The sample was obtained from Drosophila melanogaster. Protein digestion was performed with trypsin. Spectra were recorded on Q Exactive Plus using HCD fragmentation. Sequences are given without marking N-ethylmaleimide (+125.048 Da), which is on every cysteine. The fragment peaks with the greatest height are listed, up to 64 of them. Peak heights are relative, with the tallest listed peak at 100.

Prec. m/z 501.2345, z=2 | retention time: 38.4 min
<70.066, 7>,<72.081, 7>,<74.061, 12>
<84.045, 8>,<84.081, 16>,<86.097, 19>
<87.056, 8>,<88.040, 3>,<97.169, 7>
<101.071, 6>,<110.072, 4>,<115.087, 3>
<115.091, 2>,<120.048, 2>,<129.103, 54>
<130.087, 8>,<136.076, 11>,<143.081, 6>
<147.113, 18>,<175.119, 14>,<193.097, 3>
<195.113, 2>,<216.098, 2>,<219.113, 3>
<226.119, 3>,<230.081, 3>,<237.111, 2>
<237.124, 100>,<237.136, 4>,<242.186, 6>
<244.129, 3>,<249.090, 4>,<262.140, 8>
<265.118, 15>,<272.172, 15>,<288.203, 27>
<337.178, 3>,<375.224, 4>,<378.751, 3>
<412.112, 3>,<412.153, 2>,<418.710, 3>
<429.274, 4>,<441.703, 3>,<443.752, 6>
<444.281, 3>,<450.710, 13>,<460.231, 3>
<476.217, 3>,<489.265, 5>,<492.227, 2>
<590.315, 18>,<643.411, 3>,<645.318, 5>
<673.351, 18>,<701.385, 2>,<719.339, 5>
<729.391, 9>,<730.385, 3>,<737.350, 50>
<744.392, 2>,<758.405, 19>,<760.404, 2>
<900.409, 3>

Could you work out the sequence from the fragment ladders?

Taking the precursor at m/z 501.2345 with its charge of 2+, we get a neutral mass of 1000.454 Da.

Reading from the C-terminal end, the y series starts at water plus a proton (19.018):
y1 147.113: +128.095 = K
y2 262.140: +115.027 = D
y3 375.224: +113.084 = L/I
y4 489.265: +114.041 = N
y5 590.315: +101.050 = T
y6 737.350: +147.035 = M(+15.99)
y7 900.409: +163.059 = Y
Gap from the last y ion to MH+: 101.05 = T

The b-ion series, read from the N-terminus, with a start of 1.007 (one proton):
b2 265.118: +264.111 = tentatively T + Y, order unknown
b3 412.153: +147.035 = M(+15.99)

matched_peptide = TYM(ox)TNIDK; calculated_mass = 1000.454 Da. Caveat: nothing in these steps tells L from I.

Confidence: confident
Peak assignments: a1 74.061, imm(K-NH3) 84.081, imm(L/I) 86.097, imm(N) 87.056, imm(D) 88.040, y1-H2O 129.103, y1-NH3 130.087, imm(Y) 136.076, y1 147.113, int(TN) 216.098, a2 237.124, y2-H2O 244.129, int(M(ox)T) 249.090, y2 262.140, b2 265.118, y3 375.224, b3 412.153, y7-CH4SO 2+ 418.710, y7-H2O 2+ 441.703, y7 2+ 450.710, int(M(ox)TNI) 476.217, y4 489.265, precursor-H2O 2+ 492.227, y5 590.315, y6-CH4SO 673.351, y6-H2O 719.339, y6 737.350, y7 900.409